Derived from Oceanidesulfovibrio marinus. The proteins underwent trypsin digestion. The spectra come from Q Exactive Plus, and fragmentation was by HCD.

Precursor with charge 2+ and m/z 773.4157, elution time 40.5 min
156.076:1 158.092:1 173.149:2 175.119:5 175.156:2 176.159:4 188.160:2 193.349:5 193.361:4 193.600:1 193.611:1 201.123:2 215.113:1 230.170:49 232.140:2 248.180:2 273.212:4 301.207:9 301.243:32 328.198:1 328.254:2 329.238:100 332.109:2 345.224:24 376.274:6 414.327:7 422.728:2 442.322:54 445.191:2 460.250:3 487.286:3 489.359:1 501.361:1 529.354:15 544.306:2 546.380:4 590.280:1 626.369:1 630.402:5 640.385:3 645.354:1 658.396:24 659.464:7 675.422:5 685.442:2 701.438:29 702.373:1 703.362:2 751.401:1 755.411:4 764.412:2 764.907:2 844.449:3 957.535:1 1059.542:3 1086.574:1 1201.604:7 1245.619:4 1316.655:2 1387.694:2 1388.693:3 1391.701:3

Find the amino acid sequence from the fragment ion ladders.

The neutral mass of the precursor (m/z 773.4157, 2+) is 1544.817 Da.

Starting from water plus a proton (19.018), the y series reads from the C-terminus:
y1 175.119: +156.101 = R
y2 232.140: +57.021 = G
y3 345.224: +113.084 = L/I
y4 460.250: +115.026 = D
y6 702.373: +242.123 = perhaps E + L/I (order unknown)
y? 1059.542: +357.169 = an unread stretch
y? 1245.619: +186.077 = W
The gap from the last y ion to the whole peptide (MH+) is 300.21, which corresponds to A with the terminal +229.16

b series | from N-terminus | start H+ (1.007):
b1 301.207: +300.200 = A with the terminal +229.16
b2 487.286: +186.079 = W
b3 544.306: +57.020 = G
b4 645.354: +101.048 = T
b6 844.449: +199.095 = perhaps A + Q (order unknown)
b7 957.535: +113.086 = L/I
b8 1086.574: +129.039 = E
b9 1201.604: +115.030 = D
Remaining mass between the last b ion and MH+ - H2O: 326.21 = an unread stretch

Reading, N- to C-terminus: [+229.1629]-AWGT(199.095 Da)LEDLGR (unresolved stretches are given as masses). Each L may be isoleucine.

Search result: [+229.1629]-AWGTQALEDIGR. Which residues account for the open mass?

QA accounts for the 199.095 gap (calc. 199.096).
Calculated mass 1544.815 Da; observed 1544.817 Da.

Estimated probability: 0.99
Peak annotations:
ion	m/z
y1-NH3+	158.092
y1+	175.119
y2-NH3+	215.113
intact tag	230.170
y2+	232.140
a1+	273.212
b1+	301.207
y3-NH3+	328.198
y3+	345.224
y4+	460.250
b2+	487.286
b3+	544.306
b4+	645.354
y6+	702.373
precursor-H2O++	764.412
precursor-NH3++	764.907
b6+	844.449
b7+	957.535
y10+	1059.542
b8+	1086.574
b9+	1201.604
y11+	1245.619